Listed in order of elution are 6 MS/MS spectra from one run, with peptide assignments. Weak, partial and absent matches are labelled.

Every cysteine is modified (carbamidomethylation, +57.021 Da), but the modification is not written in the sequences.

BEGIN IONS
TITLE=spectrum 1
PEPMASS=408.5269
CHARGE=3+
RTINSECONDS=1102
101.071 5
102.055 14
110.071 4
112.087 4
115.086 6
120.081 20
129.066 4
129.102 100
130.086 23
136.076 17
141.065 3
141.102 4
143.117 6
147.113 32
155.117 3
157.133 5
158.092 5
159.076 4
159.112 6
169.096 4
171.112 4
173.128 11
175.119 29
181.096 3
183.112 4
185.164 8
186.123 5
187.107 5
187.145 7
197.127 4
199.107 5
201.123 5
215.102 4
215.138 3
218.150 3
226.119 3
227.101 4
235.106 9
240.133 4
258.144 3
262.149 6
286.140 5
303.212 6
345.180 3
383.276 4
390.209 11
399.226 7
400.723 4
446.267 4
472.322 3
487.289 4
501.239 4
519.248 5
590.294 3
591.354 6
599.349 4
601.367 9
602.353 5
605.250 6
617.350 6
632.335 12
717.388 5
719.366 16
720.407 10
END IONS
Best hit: DFKENAEQSR (confidence 0.85)
Chemical formula: C50H78N16O20; Error: +0.8 ppm; Species: Homo sapiens; Specificity: one end was not made by the enzyme
Fragment assignments:
- immonium Q, 101.071
- immonium E, 102.055
- immonium R-NH3, 112.087
- immonium F, 120.081
- y1-NH3, 158.092
- y1, 175.119
- a2, 235.106
- y2, 262.149
- y3, 390.209
- y4-H2O, 501.239
- y4, 519.248
- y5, 590.294

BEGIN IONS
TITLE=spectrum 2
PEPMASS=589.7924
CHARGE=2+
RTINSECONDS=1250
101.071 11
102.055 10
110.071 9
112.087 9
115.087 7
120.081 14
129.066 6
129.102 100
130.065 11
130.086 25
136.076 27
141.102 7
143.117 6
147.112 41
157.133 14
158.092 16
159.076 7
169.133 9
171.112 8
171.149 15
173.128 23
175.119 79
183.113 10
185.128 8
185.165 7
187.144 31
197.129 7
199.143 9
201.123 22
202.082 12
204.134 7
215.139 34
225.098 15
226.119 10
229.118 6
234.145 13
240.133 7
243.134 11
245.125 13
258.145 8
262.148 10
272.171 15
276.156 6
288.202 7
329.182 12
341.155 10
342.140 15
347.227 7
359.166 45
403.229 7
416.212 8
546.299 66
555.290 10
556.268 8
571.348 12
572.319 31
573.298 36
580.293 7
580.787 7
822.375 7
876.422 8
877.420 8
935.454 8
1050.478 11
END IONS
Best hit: KDINSW(+31.99)VER (confidence 0.35)
Fragment assignments:
- immonium E, 102.055
- immonium R-NH3, 112.087
- y1-NH3, 158.092
- y1, 175.119
- b2-H2O, 226.119
- y3, 403.229
- precursor-H2O++, 580.787
- y6, 822.375
- y7, 935.454
- y8, 1050.478

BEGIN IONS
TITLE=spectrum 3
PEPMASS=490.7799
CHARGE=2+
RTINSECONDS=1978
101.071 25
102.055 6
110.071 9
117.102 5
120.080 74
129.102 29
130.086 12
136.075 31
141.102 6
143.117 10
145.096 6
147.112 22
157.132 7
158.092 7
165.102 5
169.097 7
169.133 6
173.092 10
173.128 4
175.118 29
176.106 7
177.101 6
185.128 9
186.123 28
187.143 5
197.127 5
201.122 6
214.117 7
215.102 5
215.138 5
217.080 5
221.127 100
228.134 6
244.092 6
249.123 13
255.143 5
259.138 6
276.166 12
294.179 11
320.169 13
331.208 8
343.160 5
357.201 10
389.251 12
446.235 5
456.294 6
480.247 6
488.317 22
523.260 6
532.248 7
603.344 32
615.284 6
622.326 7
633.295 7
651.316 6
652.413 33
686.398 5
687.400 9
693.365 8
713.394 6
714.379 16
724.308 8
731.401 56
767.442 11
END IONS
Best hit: NVN(+0.98)PVALPR (confidence 0.55); alternatively N(+0.98)VNPVALPR (confidence 0.10)
Fragment assignments under the best match:
- y1-NH3, 158.092
- y1, 175.118
- a2, 186.123
- b2, 214.117
- y2-NH3, 255.143
- y4, 456.294
- y6, 652.413
- y7, 767.442

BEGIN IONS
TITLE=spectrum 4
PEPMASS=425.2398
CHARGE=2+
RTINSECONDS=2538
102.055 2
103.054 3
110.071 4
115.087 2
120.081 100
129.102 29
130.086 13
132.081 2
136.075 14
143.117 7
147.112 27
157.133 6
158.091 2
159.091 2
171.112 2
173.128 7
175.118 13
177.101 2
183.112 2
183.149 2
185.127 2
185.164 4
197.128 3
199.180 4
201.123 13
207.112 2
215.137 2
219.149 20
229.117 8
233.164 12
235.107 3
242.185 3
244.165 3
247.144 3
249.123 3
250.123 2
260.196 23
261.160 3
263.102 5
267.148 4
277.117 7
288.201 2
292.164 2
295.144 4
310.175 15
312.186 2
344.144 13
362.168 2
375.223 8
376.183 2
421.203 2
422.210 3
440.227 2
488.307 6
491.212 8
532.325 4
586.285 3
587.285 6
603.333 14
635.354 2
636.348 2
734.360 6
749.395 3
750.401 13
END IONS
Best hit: VFDIN(+0.98)LK (confidence 0.99)
Chemical formula: C40H64N8O12; Error: +0.8 ppm; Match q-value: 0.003; Species: Homo sapiens
Fragment assignments:
- immonium F, 120.081
- y1-H2O, 129.102
- y1-NH3, 130.086
- y1, 147.112
- internal DI-CO, 201.123
- a2, 219.149
- internal DI, 229.117
- internal FD-CO, 235.107
- y2-H2O, 242.185
- b2, 247.144
- y2, 260.196
- internal FD, 263.102
- internal DIN(+0.98), 344.144
- b3, 362.168
- y3, 375.223
- internal FDI, 376.183
- y4, 488.307
- internal FDIN(+0.98), 491.212
- y5, 603.333
- y6, 750.401

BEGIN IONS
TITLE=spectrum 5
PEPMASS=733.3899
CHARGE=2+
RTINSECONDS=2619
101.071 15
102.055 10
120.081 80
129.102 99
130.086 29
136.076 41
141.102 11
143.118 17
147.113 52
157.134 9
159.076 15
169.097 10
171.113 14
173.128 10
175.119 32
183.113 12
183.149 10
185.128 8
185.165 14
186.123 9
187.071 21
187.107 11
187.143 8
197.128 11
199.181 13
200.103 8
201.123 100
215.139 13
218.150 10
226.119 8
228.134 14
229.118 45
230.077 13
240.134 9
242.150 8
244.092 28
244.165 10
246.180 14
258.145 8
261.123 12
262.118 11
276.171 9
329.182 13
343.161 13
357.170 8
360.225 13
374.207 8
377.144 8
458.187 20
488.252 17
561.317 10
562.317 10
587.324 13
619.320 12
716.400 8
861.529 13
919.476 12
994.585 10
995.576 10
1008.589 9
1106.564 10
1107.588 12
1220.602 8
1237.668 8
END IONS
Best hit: Q(+0.98)NVDHQ(+0.98)RLLNVK (confidence 0.55); alternatively QN(+0.98)VDHQ(+0.98)RLLNVK (confidence 0.40)
Species: Homo sapiens
Fragment assignments under the best match:
- a1, 102.055
- y1-H2O, 129.102
- y1-NH3, 130.086
- y1, 147.113
- b2, 244.092
- y2, 246.180
- b3, 343.161
- y3, 360.225
- b4, 458.187
- y9++, 562.317
- y8, 1008.589
- b9, 1106.564
- b10, 1220.602

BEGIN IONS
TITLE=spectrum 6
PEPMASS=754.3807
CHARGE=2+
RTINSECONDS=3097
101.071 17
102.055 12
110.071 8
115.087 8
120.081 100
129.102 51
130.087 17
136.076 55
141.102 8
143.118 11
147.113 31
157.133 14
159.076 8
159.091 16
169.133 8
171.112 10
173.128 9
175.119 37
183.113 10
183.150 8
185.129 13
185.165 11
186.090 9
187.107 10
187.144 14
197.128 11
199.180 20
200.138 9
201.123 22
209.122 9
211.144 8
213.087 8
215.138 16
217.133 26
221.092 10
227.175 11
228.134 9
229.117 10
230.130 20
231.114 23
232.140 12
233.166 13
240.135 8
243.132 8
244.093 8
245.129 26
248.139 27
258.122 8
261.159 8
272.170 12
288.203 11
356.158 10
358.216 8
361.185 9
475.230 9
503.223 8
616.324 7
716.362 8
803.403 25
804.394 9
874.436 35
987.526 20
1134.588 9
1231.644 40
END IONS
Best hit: QFPFLASIQNQ(+0.98)GR with an M+1 precursor (confidence 0.50); alternatively Q(+0.98)FPFLASIQNQ(+0.98)GR (confidence 0.35)
Species: Homo sapiens
Fragment assignments under the best match:
- a1, 101.071
- immonium F, 120.081
- y1, 175.119
- y2, 232.140
- a2, 248.139
- b2-H2O, 258.122
- b3-NH3, 356.158
- y3, 361.185
- y4, 475.230
- b4-NH3, 503.223
- y11++, 616.324
- y6, 716.362
- y7, 803.403
- y8, 874.436
- y9, 987.526
- y10, 1134.588
- y11, 1231.644

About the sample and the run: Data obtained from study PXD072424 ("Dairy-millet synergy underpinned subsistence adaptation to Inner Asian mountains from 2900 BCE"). Sampled organism(s): Homo sapiens. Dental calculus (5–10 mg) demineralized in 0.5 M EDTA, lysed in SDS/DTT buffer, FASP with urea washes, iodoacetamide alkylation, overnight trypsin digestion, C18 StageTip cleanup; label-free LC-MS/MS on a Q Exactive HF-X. Sample conditions: material: dental calculus; extract: EDTA demineralization, FASP tryptic digest. Digest: trypsin.